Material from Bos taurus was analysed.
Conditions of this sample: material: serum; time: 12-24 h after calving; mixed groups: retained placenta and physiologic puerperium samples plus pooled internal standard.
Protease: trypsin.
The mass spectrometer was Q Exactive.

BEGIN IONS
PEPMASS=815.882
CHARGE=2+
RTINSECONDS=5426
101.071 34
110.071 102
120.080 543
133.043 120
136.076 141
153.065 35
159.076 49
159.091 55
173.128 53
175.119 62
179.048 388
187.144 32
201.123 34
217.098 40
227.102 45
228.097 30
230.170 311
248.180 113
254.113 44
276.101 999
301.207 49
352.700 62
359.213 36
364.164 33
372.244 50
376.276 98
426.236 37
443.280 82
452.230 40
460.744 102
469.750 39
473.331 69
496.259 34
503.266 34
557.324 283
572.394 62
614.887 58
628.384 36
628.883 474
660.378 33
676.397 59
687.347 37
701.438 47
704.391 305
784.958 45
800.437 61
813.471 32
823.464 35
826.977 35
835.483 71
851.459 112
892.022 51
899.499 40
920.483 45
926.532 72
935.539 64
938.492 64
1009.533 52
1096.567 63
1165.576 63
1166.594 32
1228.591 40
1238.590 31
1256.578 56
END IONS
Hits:
1. [TMT6plex]-AAANFFSASC[Carbamidomethyl]VPC[Carbamidomethyl] 99%
Elemental formula: C68[13C]4H108N17[15N]O21S2
Monoisotopic mass: 1629.7482 Da
Explained intensity: 56%
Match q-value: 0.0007
Specificity: one end was not made by the enzyme
Residues the ladder does not order: C10-V11
Peaks accounted for: 179.048 [y1] | 276.101 [y2] | 301.207 [b1] | 372.244 [b2] | 443.280 [b3] | 557.324 [b4] | 704.391 [b5] | 851.459 [b6] | 938.492 [b7] | 1009.533 [b8] | 1096.567 [b9] | 920.483 [b7-H2O] | 1238.590 [b10-H2O] | 676.397 [a5] | 823.464 [a6] | 159.076 [int SA] | 120.080 [imm. F] | 133.043 [imm. C(cam)] | 230.170 [cleaved tag]